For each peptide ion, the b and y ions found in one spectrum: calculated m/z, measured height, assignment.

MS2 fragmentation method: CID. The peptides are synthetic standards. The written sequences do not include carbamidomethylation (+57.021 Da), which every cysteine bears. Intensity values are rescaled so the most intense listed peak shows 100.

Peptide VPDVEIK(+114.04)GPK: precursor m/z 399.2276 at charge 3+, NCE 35
147.113 1 y1
197.128 4 b2
244.166 7 y2
272.166 4 y4^2
301.187 32 y3
312.155 4 b3
328.708 6 y5^2
393.229 1 y6^2
411.224 5 b4
442.764 6 y7^2
448.248 7 b7^2
476.759 1 b8^2
500.277 18 y8^2
540.266 19 b5
543.325 13 y4
548.803 100 y9^2
653.350 8 b6
656.409 3 y5
785.452 3 y6
884.520 1 y7

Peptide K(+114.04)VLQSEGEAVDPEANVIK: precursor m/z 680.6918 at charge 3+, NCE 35
260.197 3 y2
342.214 6 b2
359.265 2 y3
385.724 49 y7^2
443.237 16 y8^2
455.298 7 b3
473.308 6 y4
492.772 12 y9^2
528.770 64 b9^2
544.345 6 y5
578.304 57 b10^2
583.356 11 b4
592.812 4 y11^2
621.322 5 y12^2
635.817 80 b11^2
670.388 5 b5
673.388 2 y6
684.344 1 b12^2
729.360 5 y14^2
748.865 3 b13^2
770.441 95 y7
784.384 5 b14^2
793.389 2 y15^2
799.431 8 b6
841.405 5 b15^2
849.931 3 y16^2
856.452 3 b7
885.468 100 y8
890.939 7 b16^2
899.465 19 y17^2
947.481 23 b17^2
984.536 23 y9
985.495 24 b8
1055.573 4 y10
1056.532 19 b9
1155.600 6 b10
1270.627 7 b11

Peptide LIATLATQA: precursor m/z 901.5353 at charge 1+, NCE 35
319.161 1 y3
390.198 2 y4
399.260 5 b4
503.282 5 y5
512.344 12 b5
583.381 27 b6
604.330 9 y6
675.367 11 y7
684.429 26 b7
812.488 100 b8

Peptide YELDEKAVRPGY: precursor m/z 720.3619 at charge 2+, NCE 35
293.113 30 b2
336.155 25 y3
395.732 2 y7^2
406.197 5 b3
460.253 15 y8^2
474.737 4 b8^2
492.257 58 y4
517.767 12 y9^2
521.224 16 b4
552.788 8 b9^2
574.309 100 y10^2
591.325 43 y5
629.825 12 b11^2
638.830 21 y11^2
650.267 12 b5
662.362 89 y6
778.362 7 b6
790.457 51 y7
849.399 18 b7
919.500 54 y8
948.467 27 b8
1034.526 32 y9
1104.568 54 b9
1147.611 22 y10

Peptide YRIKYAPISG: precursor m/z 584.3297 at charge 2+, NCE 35
320.172 7 b2
362.711 6 b5^2
373.208 23 y4
398.229 2 b6^2
424.747 3 y8^2
433.256 15 b3
444.245 8 y5
446.756 10 b7^2
502.798 2 y9^2
503.298 100 b8^2
546.814 22 b9^2
561.351 21 b4
607.309 2 y6
724.414 14 b5
735.404 2 y7
795.451 73 b6
848.488 4 y8
892.504 2 b7
1005.588 6 b8

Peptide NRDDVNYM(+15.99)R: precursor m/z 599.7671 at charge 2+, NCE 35
386.178 17 b3
501.205 100 b4
542.746 17 y8^2
698.329 67 y5
813.356 33 y6
1024.415 17 b8

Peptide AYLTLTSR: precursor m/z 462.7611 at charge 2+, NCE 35
235.108 61 b2
262.151 12 y2
345.711 15 y6^2
348.192 41 b3
363.199 42 y3
427.243 3 y7^2
449.239 20 b4
476.283 31 y4
562.324 22 b5
577.330 84 y5
663.371 8 b6
690.414 100 y6
750.403 2 b7

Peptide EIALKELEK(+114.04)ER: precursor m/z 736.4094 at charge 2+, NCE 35
243.134 5 b2
304.162 5 y2
314.171 15 b3
399.242 5 b7^2
427.255 7 b4
523.285 27 y7^2
546.299 40 y3
555.350 6 b5
579.828 31 y8^2
615.346 56 y9^2
649.354 3 b10^2
671.888 28 y10^2
675.342 33 y4
684.393 14 b6
788.426 50 y5
797.477 7 b7
917.469 100 y6
926.519 12 b8
1045.564 50 y7
1158.648 8 y8
1168.657 4 b9
1229.685 9 y9
1297.700 6 b10

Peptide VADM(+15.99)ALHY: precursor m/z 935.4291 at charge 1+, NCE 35
319.140 22 y2
432.224 5 y3
433.175 2 b4
503.261 7 y4
504.212 8 b5
617.296 19 b6
650.297 20 y5
754.355 100 b7
765.324 14 y6
836.361 2 y7